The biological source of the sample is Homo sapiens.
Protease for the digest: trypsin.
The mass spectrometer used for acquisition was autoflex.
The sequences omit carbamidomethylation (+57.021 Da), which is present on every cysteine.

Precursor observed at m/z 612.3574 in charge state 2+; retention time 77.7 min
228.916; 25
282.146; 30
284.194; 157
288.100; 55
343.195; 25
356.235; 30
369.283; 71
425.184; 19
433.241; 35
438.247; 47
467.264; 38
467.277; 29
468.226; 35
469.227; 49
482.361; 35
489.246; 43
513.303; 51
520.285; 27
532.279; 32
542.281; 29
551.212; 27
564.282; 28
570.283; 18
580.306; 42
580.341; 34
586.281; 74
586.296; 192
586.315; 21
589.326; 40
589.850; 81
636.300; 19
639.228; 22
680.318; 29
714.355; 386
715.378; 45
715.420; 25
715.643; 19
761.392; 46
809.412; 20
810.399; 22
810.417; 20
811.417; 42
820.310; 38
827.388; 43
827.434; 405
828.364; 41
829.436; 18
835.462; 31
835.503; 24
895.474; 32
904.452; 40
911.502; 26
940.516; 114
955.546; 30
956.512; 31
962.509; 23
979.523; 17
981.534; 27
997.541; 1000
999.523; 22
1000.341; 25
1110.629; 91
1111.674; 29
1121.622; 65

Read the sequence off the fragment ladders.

The precursor, m/z 612.3574 with charge state 2+, has neutral mass 1222.700 Da.

y ions read from the C-terminal end; the starting point is water plus a proton (19.018):
y? 586.296: +567.278 = an open gap
y? 714.355: +128.059 = Q
y? 827.434: +113.079 = L/I
y? 940.516: +113.082 = L/I
y? 997.541: +57.025 = G
y? 1110.629: +113.088 = L/I
From the final y ion to the full peptide (MH+): 113.08 = L/I

These singly charged ions give only part of the sequence: LLGLLQ<gap 567.278>. Leu and Ile weigh the same, so both are written L.

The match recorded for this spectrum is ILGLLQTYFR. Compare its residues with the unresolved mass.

Gap 567.278 -> TYFR (567.281)
The whole peptide comes to 1222.707 Da, against 1222.700 measured.

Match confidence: 99%
Assignments:
m/z 284.194: b3
m/z 343.195: int(LQT)
m/z 468.226: y3-NH3
m/z 586.296: y4
m/z 714.355: y5
m/z 809.412: y6-H2O
m/z 810.417: y6-NH3
m/z 827.434: y6
m/z 940.516: y7
m/z 979.523: y8-H2O
m/z 997.541: y8
m/z 1110.629: y9